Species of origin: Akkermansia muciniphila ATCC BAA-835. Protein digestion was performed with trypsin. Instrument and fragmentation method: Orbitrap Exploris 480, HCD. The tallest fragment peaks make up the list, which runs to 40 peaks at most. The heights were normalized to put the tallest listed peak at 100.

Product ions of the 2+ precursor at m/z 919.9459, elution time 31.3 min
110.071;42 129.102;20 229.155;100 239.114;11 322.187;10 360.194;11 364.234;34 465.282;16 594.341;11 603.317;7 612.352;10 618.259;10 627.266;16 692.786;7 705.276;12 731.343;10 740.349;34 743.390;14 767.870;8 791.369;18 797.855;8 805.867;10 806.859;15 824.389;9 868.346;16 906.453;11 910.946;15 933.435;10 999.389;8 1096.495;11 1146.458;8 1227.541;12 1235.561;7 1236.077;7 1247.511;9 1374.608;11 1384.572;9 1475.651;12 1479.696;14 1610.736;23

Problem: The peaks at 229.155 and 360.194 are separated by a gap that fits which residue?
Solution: The separation is 131.039, consistent with methionine (M) at residue mass 131.040.

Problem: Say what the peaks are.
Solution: y2 229.155; y3 360.194; y5 603.317; y9 933.435; y10 1096.495; y11 1227.541; y12 1374.608; y13 1475.651; y14++ 806.859; b3 364.234; b4 465.282; b5 612.352; b6 743.390; b7 906.453; b13 1479.696; b13++ 740.349; b14 1610.736; b14++ 805.867; y14-H2O++ 797.855; b5-H2O 594.341; b13-H2O++ 731.343; precursor-H2O++ 910.946; internal-HT 239.114; imm H 110.071

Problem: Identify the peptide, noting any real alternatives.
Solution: {"LLHTFMYGGSEKDMPI": "99%"}